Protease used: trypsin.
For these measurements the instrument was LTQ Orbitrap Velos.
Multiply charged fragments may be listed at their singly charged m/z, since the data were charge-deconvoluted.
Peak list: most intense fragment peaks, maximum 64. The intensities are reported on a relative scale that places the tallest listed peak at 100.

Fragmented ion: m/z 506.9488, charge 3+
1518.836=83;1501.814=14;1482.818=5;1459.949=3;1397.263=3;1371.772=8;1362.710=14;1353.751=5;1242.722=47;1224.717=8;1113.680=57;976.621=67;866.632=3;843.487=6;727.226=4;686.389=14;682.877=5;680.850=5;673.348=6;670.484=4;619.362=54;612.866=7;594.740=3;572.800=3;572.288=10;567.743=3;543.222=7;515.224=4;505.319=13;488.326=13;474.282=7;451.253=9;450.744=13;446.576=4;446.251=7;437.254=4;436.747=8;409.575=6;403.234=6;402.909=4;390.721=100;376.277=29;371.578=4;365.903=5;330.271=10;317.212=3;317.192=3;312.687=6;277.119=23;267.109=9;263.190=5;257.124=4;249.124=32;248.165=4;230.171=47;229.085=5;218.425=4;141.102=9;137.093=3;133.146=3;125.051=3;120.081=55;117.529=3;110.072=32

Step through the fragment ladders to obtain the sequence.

The precursor appears at m/z 506.9488 with charge 3+; its neutral mass is 1517.825 Da.

Starting from water plus a proton (19.018), the y series reads from the C-terminus:
y1 376.277: +357.259 = K(+229.16)
y2 505.319: +129.042 = E
y3 619.362: +114.043 = N
y4 976.621: +357.259 = K(+229.16)
y5 1113.680: +137.059 = H
y6 1242.722: +129.042 = E
y7 1371.772: +129.050 = E
From the last y ion up to MH+: 147.06 = F

With a proton (1.007) as the starting point, the b ladder from the N-terminus reads:
b2 277.119: +276.112 = a mass that would fit E + F
b4 543.222: +266.103 = a mass that would fit E + H

FEEHK(+229.16)NEK(+229.16) matches; calculated mass 1517.824 Da.

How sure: 99%
Ion assignments: imm. H (110.072) | imm. F (120.081) | whole tag (230.171) | a(2) (249.124) | internal EH (267.109) | b(2) (277.119) | y(1) (376.277) | b(5)^2+ (450.744) | y(2) (505.319) | a(4) (515.224) | b(4) (543.222) | b(7)^2+ (572.288) | y(6)-H2O^2+ (612.866) | y(3) (619.362) | y(7)^2+ (686.389) | y(4) (976.621) | y(5) (1113.680) | y(6)-H2O (1224.717) | y(6) (1242.722) | y(7)-H2O (1353.751) | y(7) (1371.772) | parent (1518.836)